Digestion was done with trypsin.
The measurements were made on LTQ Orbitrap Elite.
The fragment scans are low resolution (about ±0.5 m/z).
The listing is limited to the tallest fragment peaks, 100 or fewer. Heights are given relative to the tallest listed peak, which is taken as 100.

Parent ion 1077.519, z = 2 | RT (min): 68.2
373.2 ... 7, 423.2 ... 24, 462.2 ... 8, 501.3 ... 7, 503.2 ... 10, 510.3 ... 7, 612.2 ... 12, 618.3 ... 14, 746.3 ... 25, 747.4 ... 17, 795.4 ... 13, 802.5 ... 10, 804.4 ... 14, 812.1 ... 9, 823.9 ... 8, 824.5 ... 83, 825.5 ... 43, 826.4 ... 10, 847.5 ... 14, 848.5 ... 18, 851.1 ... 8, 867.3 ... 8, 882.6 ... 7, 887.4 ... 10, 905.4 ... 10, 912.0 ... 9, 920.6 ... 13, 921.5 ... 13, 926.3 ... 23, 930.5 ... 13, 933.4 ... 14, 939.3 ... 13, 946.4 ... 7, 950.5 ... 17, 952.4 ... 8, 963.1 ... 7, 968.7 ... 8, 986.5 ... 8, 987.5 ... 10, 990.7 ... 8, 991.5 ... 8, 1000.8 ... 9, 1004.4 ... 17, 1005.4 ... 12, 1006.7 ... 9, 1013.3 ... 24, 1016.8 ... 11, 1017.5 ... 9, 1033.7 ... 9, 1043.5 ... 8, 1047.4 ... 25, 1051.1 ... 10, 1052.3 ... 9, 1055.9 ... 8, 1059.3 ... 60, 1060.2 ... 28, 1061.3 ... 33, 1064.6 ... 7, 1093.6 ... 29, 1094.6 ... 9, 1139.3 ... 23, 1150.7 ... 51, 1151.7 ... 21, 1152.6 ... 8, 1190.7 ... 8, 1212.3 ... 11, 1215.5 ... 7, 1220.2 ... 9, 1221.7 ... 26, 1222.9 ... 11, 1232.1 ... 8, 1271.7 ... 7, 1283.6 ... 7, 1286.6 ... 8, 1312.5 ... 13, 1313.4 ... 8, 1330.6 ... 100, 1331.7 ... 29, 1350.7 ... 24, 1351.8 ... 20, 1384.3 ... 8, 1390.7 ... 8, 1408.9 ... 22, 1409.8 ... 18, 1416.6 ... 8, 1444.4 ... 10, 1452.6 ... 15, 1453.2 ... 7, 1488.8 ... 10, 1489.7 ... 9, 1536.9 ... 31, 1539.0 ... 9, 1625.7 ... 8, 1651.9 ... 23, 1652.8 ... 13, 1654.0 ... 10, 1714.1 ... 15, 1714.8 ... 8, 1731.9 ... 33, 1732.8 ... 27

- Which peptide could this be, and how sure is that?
  * SSEAKDGEEAGPGDPLLEAGPK 99%

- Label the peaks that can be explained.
  501.3 -> y(5) | 503.2 -> b(5) | 618.3 -> b(6) | 804.4 -> b(8) | 824.5 -> y(8) | 825.5 -> y(8) isotope | 905.4 -> a(9) | 921.5 -> y(9)-H2O | 926.3 -> y(19)++ | 933.4 -> b(9) | 986.5 -> b(10)-H2O | 987.5 -> b(10)-NH3 | 990.7 -> y(20)++ | 1004.4 -> b(10) | 1005.4 -> b(10) isotope | 1043.5 -> b(11)-H2O | 1061.3 -> b(11) | 1093.6 -> y(11) | 1094.6 -> y(11) isotope | 1150.7 -> y(12) | 1151.7 -> y(12) isotope | 1215.5 -> b(13) | 1221.7 -> y(13) | 1222.9 -> y(13) isotope | 1312.5 -> b(14)-H2O | 1313.4 -> b(14)-H2O isotope | 1330.6 -> b(14) | 1331.7 -> b(14) isotope | 1350.7 -> y(14) | 1351.8 -> y(14) isotope | 1536.9 -> y(16) | 1625.7 -> a(17) | 1651.9 -> y(17) | 1652.8 -> y(17) isotope